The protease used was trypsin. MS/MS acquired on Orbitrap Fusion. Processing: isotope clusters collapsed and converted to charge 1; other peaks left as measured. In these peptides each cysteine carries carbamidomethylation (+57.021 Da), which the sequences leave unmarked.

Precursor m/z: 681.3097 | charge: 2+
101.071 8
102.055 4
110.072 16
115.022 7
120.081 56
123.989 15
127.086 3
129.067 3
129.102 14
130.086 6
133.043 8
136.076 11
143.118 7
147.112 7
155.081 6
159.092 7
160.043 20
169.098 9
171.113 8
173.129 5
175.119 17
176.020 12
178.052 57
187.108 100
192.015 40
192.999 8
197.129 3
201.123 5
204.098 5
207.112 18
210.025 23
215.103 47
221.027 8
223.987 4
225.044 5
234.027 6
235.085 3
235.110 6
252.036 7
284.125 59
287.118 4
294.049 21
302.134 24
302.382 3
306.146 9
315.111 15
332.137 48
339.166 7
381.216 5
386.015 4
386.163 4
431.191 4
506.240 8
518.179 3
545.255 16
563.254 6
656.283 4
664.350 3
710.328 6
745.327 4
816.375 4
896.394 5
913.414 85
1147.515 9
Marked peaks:
204.098: y2
545.255: y5
745.327: y7
816.375: y8
913.414: y9
1147.515: y11
215.103: b2
302.134: b3
656.283: y6-H2O
896.394: y9-NH3
284.125: b3-H2O
431.191: b4-H2O
187.108: a2
169.098: int PA
207.112: int SF-CO
235.110: int SF
506.240: int PAAEH
563.254: int PAAEHG
102.055: E immonium
110.072: H immonium
120.081: F immonium
Candidates:
* DVSFPAAEHGFNA (almost certain)
Elemental formula: C61H84N16O20
Theoretical neutral mass: 1360.6048 Da
Share of listed intensity explained: 51%
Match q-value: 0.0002
Order not fixed by the main ion series: D1-V2, A7-E8, H9-F11, N12-A13